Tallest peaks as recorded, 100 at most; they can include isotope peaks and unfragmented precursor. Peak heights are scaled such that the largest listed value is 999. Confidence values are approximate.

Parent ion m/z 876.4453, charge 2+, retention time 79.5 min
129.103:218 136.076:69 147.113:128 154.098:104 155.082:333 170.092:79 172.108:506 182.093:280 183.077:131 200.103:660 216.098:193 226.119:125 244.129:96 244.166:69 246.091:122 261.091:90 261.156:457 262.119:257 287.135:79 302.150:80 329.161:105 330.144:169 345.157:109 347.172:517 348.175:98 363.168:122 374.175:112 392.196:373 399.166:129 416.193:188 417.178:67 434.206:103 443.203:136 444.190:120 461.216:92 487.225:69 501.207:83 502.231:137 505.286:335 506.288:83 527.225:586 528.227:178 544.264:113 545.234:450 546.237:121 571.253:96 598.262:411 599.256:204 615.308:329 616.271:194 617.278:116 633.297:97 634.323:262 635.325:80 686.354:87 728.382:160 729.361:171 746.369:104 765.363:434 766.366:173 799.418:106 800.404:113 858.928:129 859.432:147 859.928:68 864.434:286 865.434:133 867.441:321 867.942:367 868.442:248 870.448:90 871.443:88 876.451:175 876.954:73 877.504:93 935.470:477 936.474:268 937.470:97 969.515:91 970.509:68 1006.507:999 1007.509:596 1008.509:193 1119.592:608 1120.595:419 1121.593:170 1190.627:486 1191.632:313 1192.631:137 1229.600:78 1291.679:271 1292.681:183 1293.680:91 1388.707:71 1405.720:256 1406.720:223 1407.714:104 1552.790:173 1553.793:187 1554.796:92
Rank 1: QAFNTAIAAVMELMNK (confidence 99%)
Mods: none
Formula: C76H126N20O23S2
Error: +0.8 ppm
Intensity explained: 79%
Bonds covered: 14 of 15
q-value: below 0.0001
Protein: Leucine--tRNA ligase (leuS, Q7N755)
Protein positions: 720-735
Observed mass: 1750.876 Da
Fragment ions: 147.11 (y1+); 261.16 (y2+); 392.20 (y3+); 505.29 (y4+); 634.32 (y5+); 765.36 (y6+); 864.43 (y7+); 935.47 (y8+); 1006.51 (y9+); 1119.59 (y10+); 1190.63 (y11+); 1291.68 (y12+); 1405.72 (y13+); 1552.79 (y14+); 200.10 (b2+); 347.17 (b3+); 461.22 (b4+); 633.30 (b6+); 129.10 (y1-H2O+); 244.13 (y2-NH3+); 182.09 (b2-H2O+); 183.08 (b2-NH3+); 329.16 (b3-H2O+); 330.14 (b3-NH3+); 443.20 (b4-H2O+); 444.19 (b4-NH3+); 545.23 (b5-NH3+); 616.27 (b6-NH3+); 729.36 (b7-NH3+); 799.42 (b8-H2O+); 870.45 (b9-H2O+); 969.52 (b10-H2O+); 1229.60 (b12-H2O+); 172.11 (a2+); 867.44 (prec-H2O++); 876.45 (prec++); 216.10 (int. NT); 246.09 (int. MN); 261.09 (int. ME); 262.12 (int. FN); 287.14 (int. NTA); 302.15 (int. AVM); 345.16 (int. FNT-H2O); 363.17 (int. FNT); 374.18 (int. MEL); 434.21 (int. AFNT); 348.18 (b3+ 13C); 506.29 (y4+ 13C); 546.24 (b5-NH3+ 13C); 617.28 (b6-NH3+ 13C); 635.33 (y5+ 13C); 766.37 (y6+ 13C); 865.43 (y7+ 13C); 867.94 (prec-H2O++ 13C); 868.44 (prec-H2O++ 13C2); 871.44 (b9-H2O+ 13C); 876.95 (prec++ 13C); 936.47 (y8+ 13C); 937.47 (y8+ 13C2); 970.51 (b10-H2O+ 13C); 1007.51 (y9+ 13C); 1008.51 (y9+ 13C2); 1120.60 (y10+ 13C); 1121.59 (y10+ 13C2); 1191.63 (y11+ 13C); 1192.63 (y11+ 13C2); 1292.68 (y12+ 13C); 1293.68 (y12+ 13C2); 1406.72 (y13+ 13C); 1407.71 (y13+ 13C2); 1553.79 (y14+ 13C); 1554.80 (y14+ 13C2)

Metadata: Sample from Photorhabdus laumondii. The peptides result from digestion with trypsin. Mass spectrometer used: Q Exactive.